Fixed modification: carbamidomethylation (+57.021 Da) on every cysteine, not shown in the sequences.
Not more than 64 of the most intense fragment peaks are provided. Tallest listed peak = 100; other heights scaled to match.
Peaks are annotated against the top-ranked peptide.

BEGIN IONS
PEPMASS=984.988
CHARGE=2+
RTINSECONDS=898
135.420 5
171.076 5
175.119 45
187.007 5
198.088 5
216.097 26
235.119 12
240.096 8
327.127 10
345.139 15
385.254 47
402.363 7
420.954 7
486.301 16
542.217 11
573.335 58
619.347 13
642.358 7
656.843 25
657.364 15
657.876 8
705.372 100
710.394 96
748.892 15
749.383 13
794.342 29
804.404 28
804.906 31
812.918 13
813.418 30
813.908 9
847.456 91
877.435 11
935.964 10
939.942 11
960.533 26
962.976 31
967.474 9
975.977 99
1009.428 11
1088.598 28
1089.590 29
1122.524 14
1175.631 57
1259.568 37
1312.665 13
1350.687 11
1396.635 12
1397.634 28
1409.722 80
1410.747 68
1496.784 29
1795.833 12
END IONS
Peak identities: y1 at 175.119, b2-H2O at 198.088, b2 at 216.097, PH internal at 235.119, b3-H2O at 327.127, b3 at 345.139, y3 at 385.254, y4 at 486.301, b5-H2O at 542.217, y5 at 573.335, y11++ at 656.843, y12++ at 705.372, y6 at 710.394, y13++ at 748.892, b7 at 794.342, y14-NH3++ at 804.404, y14-NH3++ M+1 at 804.906, y14++ at 812.918, y7 at 847.456, y15++ at 877.435, y8 at 960.533, p-H2O++ at 975.977, b9 at 1009.428, y9 at 1088.598, b10 at 1122.524, y10 at 1175.631, b11 at 1259.568, y11 at 1312.665, b12 at 1396.635, y12 at 1409.722, y13 at 1496.784
Best match: TNEQSPHSQIHHSTPIR
Confidence in the match: 0.99
Mods: none; Calculated monoisotopic mass: 1967.9562 Da; Protein: DNA-binding protein SATB2 (SATB2, Q9UPW6); Position in protein: 267-283; Protein's organism: Homo sapiens; Residues whose order the peaks leave open: T1-N2, P15-I16

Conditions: Sampled organism(s): Homo sapiens. Allele-specific transcription factor binding at colorectal cancer risk SNPs was mapped by DNA pulldown of nuclear extracts from colorectal cancer cell lines with reference or alternate allele oligonucleotides, followed by quantitative proteomics. The design compares the two alleles of each SNP, with rs1800734 studied in most depth across three cell lines. Experimental condition: strain: LoVo. The protease here was trypsin. The technique used to fragment the peptides was HCD.